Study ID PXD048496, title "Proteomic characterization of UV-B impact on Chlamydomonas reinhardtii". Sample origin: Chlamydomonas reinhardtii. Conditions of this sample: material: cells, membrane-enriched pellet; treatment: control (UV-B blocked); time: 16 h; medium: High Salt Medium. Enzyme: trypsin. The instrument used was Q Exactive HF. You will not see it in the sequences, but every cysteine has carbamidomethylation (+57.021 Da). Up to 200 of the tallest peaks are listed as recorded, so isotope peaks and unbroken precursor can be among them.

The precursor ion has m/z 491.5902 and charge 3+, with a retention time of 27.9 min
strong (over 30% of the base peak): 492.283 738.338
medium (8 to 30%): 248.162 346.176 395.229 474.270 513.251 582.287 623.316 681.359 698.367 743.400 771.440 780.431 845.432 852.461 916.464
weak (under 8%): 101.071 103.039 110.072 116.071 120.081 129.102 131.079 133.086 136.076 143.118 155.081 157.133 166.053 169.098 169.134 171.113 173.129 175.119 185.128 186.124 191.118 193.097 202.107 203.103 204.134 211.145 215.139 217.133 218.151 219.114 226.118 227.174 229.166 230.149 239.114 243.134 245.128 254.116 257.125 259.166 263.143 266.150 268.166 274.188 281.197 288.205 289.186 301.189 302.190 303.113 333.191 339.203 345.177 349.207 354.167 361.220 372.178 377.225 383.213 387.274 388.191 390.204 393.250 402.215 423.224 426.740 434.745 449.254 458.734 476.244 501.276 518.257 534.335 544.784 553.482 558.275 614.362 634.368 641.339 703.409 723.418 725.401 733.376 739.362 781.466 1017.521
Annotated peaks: immonium H 110.072; immonium F 120.081; y1 166.053; y2-CH4SO 239.114; b3-H2O 254.116; y4(2+) 257.125; y2 303.113; int. FGK 333.191; y7(2+) 423.224; y8-CH4SO(2+) 426.740; y4-CH4SO 449.254; y8(2+) 458.734; y4 513.251; y10(2+) 544.784; y6-CH4SO 634.368; y5 641.339; y6 698.367; y7 845.432; y8 916.464; y9 1017.521
Candidate sequences:
1) EAALATAFGKPIHM(+15.99) [confident]
Calculated monoisotopic mass: 1471.7493 Da; Share of listed intensity explained: 20%; Bonds covered: 9 of 13; Source protein: Dihydrolipoyl dehydrogenase (CHLRE_18g749847v5, A8J1T4); Measured neutral mass: 1471.749 Da